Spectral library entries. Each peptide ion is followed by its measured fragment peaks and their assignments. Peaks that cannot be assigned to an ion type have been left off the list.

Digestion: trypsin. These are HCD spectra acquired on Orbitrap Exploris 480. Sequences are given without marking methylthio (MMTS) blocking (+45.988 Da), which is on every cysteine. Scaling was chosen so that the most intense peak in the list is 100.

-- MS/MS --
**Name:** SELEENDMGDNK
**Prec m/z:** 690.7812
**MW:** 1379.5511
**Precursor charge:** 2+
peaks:
129.101=14% [y1-H2O]
130.087=7% [y1-NH3]
147.112=18% [y1]
189.087=60% [a2]
215.139=19% [int EL-CO]
217.081=100% [b2]
243.133=24% [int EL]
244.131=7% [y2-NH3]
261.155=19% [y2]
330.167=18% [b3]
433.205=17% [y4]
564.247=22% [y5]
679.275=12% [y6]
793.314=23% [y7]
904.348=7% [y8-H2O]
905.335=7% [y8-NH3]
922.356=35% [y8]
1033.381=8% [y9-H2O]
1051.398=26% [y9]
1164.484=23% [y10]
Confidence: 0.99

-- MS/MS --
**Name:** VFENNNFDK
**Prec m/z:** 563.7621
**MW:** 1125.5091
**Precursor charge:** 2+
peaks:
120.081=100% [immonium F]
129.102=11% [y1-H2O]
130.086=6% [y1-NH3]
147.112=13% [y1]
219.149=79% [a2]
229.094=4% [int NN]
244.094=3% [int EN]
247.144=22% [b2]
249.122=9% [int FE-CO]
262.141=7% [y2]
277.117=8% [int FE]
409.207=8% [y3]
514.231=4% [y8++]
523.252=6% [y4]
637.294=8% [y5]
734.316=5% [y6-NH3]
751.336=29% [y6]
862.365=11% [y7-H2O]
863.358=11% [y7-NH3]
880.377=62% [y7]
1027.443=30% [y8]
Confidence: 0.99

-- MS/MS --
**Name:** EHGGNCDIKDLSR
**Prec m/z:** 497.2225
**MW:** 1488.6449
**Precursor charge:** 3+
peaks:
110.071=35% [immonium H]
175.118=40% [y1]
249.098=41% [b2-H2O]
267.109=30% [b2]
309.681=18% [y5++]
366.225=35% [y6++]
375.235=34% [y3]
454.205=16% [y12+++]
454.541=18% [y12+++ isotope]
490.262=100% [y4]
491.552=17% [precursor-NH3+++]
612.279=46% [y11++]
618.357=63% [y5]
741.208=32% [b7-H2O]
759.218=13% [b7]
846.462=13% [y7]
Confidence: 0.99

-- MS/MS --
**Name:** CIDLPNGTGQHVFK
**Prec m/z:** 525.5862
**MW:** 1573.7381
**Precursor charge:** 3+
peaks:
110.071=18% [immonium H]
120.080=27% [immonium F]
122.009=8% [a1]
129.102=26% [y1-H2O]
130.086=11% [y1-NH3]
147.112=29% [y1]
212.102=14% [int PN]
235.093=100% [a2]
263.087=13% [b2]
294.183=20% [y2]
378.116=19% [b3]
533.773=9% [y10-H2O++]
534.269=16% [y10-NH3++]
542.780=42% [y10++]
715.389=8% [y6]
873.453=19% [y8]
987.502=13% [y9]
1084.550=14% [y10]
Confidence: 0.99

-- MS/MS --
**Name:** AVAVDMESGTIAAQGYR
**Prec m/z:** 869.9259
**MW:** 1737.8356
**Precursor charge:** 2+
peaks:
136.075=17% [immonium Y]
143.118=56% [a2]
171.113=67% [b2]
175.119=29% [y1]
187.144=16% [int TI-CO]
215.139=29% [int TI]
242.149=100% [b3]
286.138=27% [int AVD]
313.221=16% [a4]
341.216=13% [b4]
395.199=20% [y3]
523.258=19% [y4]
594.294=19% [y5]
665.338=45% [y6]
778.410=17% [y7]
879.458=20% [y8]
936.487=48% [y9]
1023.522=99% [y10]
1152.564=59% [y11]
1283.601=44% [y12]
1398.636=88% [y13]
1497.697=15% [y14]
Confidence: 0.99